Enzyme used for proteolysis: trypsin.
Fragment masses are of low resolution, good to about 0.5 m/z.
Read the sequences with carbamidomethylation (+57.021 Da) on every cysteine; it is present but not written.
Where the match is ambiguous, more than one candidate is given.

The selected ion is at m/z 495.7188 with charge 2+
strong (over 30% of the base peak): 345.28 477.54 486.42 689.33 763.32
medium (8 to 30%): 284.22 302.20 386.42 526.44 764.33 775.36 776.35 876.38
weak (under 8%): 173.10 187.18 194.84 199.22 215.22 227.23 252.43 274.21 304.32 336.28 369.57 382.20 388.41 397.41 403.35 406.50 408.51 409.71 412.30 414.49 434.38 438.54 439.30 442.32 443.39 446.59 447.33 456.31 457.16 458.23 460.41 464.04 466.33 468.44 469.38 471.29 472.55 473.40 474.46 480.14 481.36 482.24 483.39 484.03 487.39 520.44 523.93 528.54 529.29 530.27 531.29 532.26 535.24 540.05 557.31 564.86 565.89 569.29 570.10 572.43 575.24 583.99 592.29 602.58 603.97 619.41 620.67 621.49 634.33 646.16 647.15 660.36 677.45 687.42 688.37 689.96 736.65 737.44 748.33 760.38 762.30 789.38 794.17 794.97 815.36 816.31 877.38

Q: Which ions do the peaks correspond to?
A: b2 = 173.10; b3-H2O = 284.22; b3 = 302.20; y6++ = 345.28; b5 = 456.31; parent-H2O++ = 486.42; y4 = 535.24; b6 = 557.31; y5 = 592.29; y6 = 689.33

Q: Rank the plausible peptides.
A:
1) DGEPGTCVR, probability 99%